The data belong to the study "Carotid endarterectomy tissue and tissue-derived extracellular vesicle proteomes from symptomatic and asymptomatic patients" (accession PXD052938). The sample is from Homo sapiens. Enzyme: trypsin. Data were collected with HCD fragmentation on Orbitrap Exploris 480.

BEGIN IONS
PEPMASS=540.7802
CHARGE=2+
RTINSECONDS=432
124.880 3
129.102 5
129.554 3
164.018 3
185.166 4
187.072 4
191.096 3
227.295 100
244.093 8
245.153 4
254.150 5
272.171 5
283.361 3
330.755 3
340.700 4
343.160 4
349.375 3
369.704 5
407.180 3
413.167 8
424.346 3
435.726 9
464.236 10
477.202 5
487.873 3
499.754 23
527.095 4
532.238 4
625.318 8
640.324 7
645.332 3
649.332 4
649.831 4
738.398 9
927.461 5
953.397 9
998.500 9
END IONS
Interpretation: DGAVLAGNHAR
Est. probability: 0.90
Other candidates: -
Calculated mass: 1079.5472 Da
Precursor mass error: -1.3 ppm
Intensity explained: 12%
Backbone bonds with an ion: 3 of 10
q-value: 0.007
Species: Homo sapiens
Observed mass: 1079.546 Da
Peak labels: 244.093 -> b3, 343.160 -> b4, 369.704 -> y7++, 625.318 -> y6, 738.398 -> y7